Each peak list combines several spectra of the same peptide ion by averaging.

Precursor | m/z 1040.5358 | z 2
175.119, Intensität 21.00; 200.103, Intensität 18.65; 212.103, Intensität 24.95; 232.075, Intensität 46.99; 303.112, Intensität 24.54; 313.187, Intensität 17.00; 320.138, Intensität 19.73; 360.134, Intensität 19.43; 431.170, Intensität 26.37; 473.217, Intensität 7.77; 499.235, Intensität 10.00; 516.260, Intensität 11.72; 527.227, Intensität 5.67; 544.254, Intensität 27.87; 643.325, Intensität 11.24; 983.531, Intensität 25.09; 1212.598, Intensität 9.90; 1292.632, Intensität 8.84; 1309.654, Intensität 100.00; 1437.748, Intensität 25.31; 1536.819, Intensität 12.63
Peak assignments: y(1) at 175.12, internal-AQ at 200.10, internal-PGG at 212.10, b(2) at 232.08, b(3) at 303.11, internal-AQL at 313.19, internal-C[+57.0215]AQ at 360.13, b(4) at 431.17, internal-C[+57.0215]AQL at 473.22, a(5) at 516.26, b(5)-NH3 at 527.23, b(5) at 544.25, b(6) at 643.33, y(8) at 983.53, y(11) at 1212.60, y(12)-NH3 at 1292.63, y(12) at 1309.65, y(13) at 1437.75, y(14) at 1536.82
Shortlist:
* AC[+57.0215]AQLVKPGGDVFFSTLNR	99%
Molecular formula: C92H146N26O27S
Calculated mass: 2079.0571 Da
Share of listed intensity explained: 94%
Bond coverage: 9 of 18

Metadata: Sample species: Escherichia coli. Ion dissociation was performed by HCD.